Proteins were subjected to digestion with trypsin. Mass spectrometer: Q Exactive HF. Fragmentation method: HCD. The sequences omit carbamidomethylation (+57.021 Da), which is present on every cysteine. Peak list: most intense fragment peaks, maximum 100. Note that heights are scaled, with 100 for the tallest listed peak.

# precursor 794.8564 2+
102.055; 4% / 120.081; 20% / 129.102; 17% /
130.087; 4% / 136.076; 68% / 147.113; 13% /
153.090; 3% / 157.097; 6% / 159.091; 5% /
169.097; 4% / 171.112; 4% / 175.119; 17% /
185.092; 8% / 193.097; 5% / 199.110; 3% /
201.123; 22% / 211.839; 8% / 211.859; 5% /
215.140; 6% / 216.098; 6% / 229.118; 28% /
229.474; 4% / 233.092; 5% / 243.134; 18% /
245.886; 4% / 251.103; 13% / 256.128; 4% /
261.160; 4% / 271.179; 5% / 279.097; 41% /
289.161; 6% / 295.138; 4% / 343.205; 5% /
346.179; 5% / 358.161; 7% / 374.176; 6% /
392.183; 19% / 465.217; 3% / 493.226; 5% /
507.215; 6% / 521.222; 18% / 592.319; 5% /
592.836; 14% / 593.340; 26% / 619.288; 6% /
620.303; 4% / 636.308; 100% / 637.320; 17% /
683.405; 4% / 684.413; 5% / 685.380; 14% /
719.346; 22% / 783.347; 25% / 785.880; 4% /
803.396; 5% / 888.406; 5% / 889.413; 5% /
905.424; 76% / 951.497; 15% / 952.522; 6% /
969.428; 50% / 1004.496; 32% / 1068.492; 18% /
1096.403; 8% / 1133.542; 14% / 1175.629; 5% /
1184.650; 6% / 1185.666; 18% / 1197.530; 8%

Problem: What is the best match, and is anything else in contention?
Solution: YDLEVWM(ox)PSYNR
Match confidence: very high, 99%

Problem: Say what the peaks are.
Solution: 102.055 (immonium E); 136.076 (immonium Y); 157.097 (int PS-28); 159.091 (immonium W); 175.119 (y1); 185.092 (int PS); 201.123 (int DL-28); 215.140 (int LE-28); 229.118 (int DL); 243.134 (int LE); 251.103 (a2); 279.097 (b2); 289.161 (y2); 358.161 (int DLE); 374.176 (b3-18); 392.183 (b3); 493.226 (a4); 521.222 (b4); 619.288 (y5-17); 636.308 (y5); 719.346 (y6-64); 783.347 (y6); 889.413 (b7-64); 905.424 (y7-64); 969.428 (y7); 1004.496 (y8-64); 1068.492 (y8); 1133.542 (y9-64); 1197.530 (y9)

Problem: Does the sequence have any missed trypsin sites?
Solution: Missed sites: 0.

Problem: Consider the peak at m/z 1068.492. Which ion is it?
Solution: Assignment for m/z 1068.492: y8, i.e. the last 8 residues (VWMPSYNR), charge 1+.

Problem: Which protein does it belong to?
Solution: Serine--tRNA ligase (serS1, Q18C97), residues 335 to 346.